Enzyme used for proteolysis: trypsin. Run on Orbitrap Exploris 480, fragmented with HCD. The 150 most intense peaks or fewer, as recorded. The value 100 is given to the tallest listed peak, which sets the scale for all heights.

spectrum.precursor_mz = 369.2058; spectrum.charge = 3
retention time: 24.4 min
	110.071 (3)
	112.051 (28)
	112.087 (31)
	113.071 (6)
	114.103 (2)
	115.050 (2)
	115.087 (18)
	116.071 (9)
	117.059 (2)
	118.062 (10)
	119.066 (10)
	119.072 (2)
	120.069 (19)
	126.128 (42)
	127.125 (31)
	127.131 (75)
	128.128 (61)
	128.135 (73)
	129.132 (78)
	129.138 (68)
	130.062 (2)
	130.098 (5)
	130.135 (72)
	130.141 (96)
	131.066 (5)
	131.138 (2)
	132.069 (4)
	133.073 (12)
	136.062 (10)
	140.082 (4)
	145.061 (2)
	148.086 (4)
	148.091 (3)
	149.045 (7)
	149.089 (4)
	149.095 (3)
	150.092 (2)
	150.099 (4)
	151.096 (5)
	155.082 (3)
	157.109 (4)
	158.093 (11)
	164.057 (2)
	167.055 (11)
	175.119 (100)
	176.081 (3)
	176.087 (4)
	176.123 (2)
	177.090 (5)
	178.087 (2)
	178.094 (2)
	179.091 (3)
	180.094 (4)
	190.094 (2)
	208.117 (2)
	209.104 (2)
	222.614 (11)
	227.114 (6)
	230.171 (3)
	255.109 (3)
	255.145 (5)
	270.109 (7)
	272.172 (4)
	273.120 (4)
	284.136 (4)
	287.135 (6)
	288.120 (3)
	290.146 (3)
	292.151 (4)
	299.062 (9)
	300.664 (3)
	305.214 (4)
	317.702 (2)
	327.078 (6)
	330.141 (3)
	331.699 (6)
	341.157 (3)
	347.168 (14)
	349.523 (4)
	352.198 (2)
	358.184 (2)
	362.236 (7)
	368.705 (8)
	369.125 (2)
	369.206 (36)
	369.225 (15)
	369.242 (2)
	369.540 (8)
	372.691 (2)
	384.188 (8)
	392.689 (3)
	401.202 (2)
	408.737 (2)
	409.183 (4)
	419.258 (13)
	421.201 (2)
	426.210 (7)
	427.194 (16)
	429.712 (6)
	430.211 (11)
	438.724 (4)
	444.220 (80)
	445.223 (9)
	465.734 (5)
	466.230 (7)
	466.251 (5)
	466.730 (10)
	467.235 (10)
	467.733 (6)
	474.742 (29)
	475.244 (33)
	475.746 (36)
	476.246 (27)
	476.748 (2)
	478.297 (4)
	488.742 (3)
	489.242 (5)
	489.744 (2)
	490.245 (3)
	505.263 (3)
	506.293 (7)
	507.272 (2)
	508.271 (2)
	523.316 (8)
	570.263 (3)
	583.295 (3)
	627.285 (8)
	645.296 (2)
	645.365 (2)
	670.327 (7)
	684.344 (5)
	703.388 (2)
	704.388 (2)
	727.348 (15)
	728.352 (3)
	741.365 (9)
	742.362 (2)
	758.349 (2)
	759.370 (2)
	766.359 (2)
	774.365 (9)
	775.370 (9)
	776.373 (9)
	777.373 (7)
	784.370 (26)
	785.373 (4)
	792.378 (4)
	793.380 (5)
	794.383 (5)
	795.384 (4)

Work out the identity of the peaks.
175.119 is y1, 290.146 is y2, 347.168 is y3, 444.220 is y4, 222.614 is y4 2+, 300.664 is y5 2+, 372.691 is y7 2+, 362.236 is b1, 419.258 is b2, 506.293 is b3, 331.699 is b4 2+, 408.737 is b6 2+, 466.251 is b7 2+, 157.109 is y1-H2O, 158.093 is y1-NH3, 273.120 is y2-NH3, 330.141 is y3-NH3, 426.210 is y4-H2O, 427.194 is y4-NH3, 583.295 is y5-NH3, 292.151 is y5-NH3 2+, 670.327 is y6-NH3, 727.348 is y7-NH3, 645.365 is b4-NH3, 478.297 is a3, 369.206 is precursor 3+, 270.109 is internal-PGD, 112.087 is imm R-NH3, 305.214 is cleaved tag, 126.128 is reporter, 127.125 is reporter, 127.131 is reporter, 128.128 is reporter, 128.135 is reporter, 129.132 is reporter, 129.138 is reporter, 130.135 is reporter, 130.141 is reporter, 131.138 is reporter, 176.123 is y1 M+1, 369.540 is precursor 3+ M+1, 445.223 is y4 M+1, 728.352 is y7-NH3 M+1

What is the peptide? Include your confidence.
{"(+304.21)-GGSRPGDR": "secure, 99%"}

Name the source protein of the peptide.
Eukaryotic translation initiation factor 4H (EIF4H, Q15056), residues 167 to 174.

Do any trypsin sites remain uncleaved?
Missed cleavages: none.